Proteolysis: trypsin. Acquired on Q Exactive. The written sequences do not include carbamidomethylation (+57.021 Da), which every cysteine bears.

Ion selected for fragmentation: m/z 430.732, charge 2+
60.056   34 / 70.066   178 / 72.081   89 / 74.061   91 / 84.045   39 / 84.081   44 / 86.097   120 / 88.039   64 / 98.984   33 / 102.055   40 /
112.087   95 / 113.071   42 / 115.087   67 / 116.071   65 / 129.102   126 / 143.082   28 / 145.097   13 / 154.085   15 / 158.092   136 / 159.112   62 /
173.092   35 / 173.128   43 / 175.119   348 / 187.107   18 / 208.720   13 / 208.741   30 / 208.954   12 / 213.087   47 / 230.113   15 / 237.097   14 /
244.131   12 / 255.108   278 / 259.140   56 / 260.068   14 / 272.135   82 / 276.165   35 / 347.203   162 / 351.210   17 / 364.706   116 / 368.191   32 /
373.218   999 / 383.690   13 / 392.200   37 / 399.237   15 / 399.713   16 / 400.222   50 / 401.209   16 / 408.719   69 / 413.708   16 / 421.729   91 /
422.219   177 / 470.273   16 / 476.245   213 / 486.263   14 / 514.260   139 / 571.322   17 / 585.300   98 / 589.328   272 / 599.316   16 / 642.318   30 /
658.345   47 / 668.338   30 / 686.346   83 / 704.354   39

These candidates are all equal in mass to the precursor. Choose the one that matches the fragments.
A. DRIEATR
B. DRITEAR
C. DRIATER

A

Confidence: 0.99
Ion assignments: 74.061 = immonium T, 84.045 = immonium E-H2O, 86.097 = immonium L/I, 88.039 = a1, 102.055 = immonium E, 112.087 = immonium R-NH3, 145.097 = int. AT-CO, 158.092 = y1-NH3, 173.092 = int. AT, 175.119 = y1, 230.113 = y4-NH3++, 255.108 = b2-NH3, 259.140 = y2-NH3, 272.135 = b2, 276.165 = y2, 347.203 = y3, 364.706 = y6-NH3++, 368.191 = b3-NH3, 373.218 = y6++, 399.237 = int. RIE, 421.729 = parent-H2O++, 422.219 = parent-NH3++, 470.273 = int. RIEA, 476.245 = y4, 486.263 = a4, 514.260 = b4, 571.322 = y5-H2O, 585.300 = b5, 589.328 = y5, 668.338 = b6-H2O, 686.346 = b6